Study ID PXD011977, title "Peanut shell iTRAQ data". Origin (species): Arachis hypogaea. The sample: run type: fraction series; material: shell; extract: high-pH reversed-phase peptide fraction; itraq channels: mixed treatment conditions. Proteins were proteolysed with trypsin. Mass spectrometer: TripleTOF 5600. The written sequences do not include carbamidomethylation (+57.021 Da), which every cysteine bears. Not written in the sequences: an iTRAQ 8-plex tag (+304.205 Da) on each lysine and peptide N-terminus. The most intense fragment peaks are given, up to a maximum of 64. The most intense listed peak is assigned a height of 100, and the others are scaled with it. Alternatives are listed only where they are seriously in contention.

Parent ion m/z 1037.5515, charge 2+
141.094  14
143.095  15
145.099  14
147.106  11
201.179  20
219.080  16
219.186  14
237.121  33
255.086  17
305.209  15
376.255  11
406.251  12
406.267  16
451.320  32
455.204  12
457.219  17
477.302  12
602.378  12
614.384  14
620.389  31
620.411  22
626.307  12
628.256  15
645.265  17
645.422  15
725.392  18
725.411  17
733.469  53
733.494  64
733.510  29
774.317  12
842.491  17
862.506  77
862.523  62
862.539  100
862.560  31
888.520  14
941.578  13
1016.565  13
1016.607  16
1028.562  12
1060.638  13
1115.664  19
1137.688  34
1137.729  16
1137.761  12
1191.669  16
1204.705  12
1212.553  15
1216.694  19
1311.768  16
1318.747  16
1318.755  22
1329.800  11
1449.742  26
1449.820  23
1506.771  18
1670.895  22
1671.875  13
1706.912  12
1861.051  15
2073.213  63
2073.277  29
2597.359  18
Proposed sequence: TTLIEPTSGNMGISMAF
Assignment confidence: 99%
Competing matches: none
PTMs: only the fixed ones | Chemical formula: C83[13C]7H148N21[15N]O29S2 | Precursor mass error: +21.9 ppm | Share of listed intensity explained: 22% | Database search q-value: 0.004 | Specificity: one end was not made by the enzyme
Marked peaks: 237.121: y2, 455.204: y4, 1212.553: y12, 406.267: b1, 620.389: b3, 733.469: b4, 862.523: b5, 1060.638: b7, 1449.742: b11, 1506.771: b12, 1706.912: b14, 602.378: b3-H2O, 941.578: b6-H2O